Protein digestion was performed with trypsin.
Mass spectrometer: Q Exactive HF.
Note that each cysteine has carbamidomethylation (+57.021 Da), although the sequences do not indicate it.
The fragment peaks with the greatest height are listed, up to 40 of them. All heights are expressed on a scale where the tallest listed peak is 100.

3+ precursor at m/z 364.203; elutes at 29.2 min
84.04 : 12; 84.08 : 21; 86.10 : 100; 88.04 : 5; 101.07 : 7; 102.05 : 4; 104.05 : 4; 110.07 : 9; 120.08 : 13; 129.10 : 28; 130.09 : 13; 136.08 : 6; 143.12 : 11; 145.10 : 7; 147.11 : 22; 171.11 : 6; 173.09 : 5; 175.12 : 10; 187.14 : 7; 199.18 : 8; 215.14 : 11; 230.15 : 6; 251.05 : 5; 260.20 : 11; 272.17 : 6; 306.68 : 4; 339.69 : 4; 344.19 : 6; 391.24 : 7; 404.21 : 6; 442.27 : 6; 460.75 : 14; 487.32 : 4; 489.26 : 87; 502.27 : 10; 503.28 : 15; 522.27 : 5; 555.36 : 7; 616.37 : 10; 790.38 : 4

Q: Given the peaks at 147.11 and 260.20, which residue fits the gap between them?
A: A gap of 113.09 fits leucine or isoleucine (L/I), residue mass 113.08.

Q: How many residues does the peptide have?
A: 9 residues in total.

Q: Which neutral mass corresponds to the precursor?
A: (m/z − 1.00728) × 3 = 1089.587 Da.

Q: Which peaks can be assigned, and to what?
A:
imm Q-NH3 84.04
imm K-NH3 84.08
imm L/I 86.10
imm D 88.04
imm Q 101.07
imm M 104.05
y1-H2O 129.10
y1-NH3 130.09
y1 147.11
b2 230.15
y2 260.20
b3 344.19
y3 391.24
y4-NH3 502.27

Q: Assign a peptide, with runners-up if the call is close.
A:
* TKNLDQMLK [confident]

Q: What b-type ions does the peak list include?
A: b2 and b3.

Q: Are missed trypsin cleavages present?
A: 1, located after K2.

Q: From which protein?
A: Failed axon connections (A0A7M7HDJ2), residues 218 to 226 (shared; other genes: 1).